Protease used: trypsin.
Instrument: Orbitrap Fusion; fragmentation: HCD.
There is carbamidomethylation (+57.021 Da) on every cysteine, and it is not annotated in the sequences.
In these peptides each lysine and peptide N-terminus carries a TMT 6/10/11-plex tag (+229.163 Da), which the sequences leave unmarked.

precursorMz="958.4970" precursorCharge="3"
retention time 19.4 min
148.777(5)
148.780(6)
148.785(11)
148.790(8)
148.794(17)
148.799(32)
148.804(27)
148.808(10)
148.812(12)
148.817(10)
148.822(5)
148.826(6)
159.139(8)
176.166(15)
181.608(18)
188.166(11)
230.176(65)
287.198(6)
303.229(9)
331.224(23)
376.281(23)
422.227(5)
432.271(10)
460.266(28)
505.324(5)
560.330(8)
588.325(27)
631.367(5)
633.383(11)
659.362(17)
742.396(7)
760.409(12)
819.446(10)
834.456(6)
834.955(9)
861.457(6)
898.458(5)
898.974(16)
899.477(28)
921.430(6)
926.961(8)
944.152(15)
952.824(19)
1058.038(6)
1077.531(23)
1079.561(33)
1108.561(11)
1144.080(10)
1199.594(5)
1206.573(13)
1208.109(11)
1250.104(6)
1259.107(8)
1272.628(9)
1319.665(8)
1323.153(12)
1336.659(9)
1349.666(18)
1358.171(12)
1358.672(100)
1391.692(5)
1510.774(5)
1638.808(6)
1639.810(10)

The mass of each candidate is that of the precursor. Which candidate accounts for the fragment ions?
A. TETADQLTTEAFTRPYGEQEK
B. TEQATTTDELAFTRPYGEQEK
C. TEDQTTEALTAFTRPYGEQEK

Answer: B, TEQATTTDELAFTRPYGEQEK.

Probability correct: 0.99
Identified fragments: y7 = 1079.561; b2 = 460.266; y13^2 13C = 899.477; b3 = 588.325; b8 = 1077.531; y1 = 376.281; b1 = 331.224; p-17^3 = 952.824; b4 = 659.362; y13^2 = 898.974; b9 = 1206.573; b5 = 760.409; y3 = 633.383; b13 13C = 1639.810; y5 = 819.446; a2 = 432.271; a1 = 303.229; y12^2 13C = 834.955; a3 = 560.330; b10 = 1319.665; y10^2 = 742.396; b6 = 861.457; b13 = 1638.808; y12^2 = 834.456; a4 = 631.367; y2 = 505.324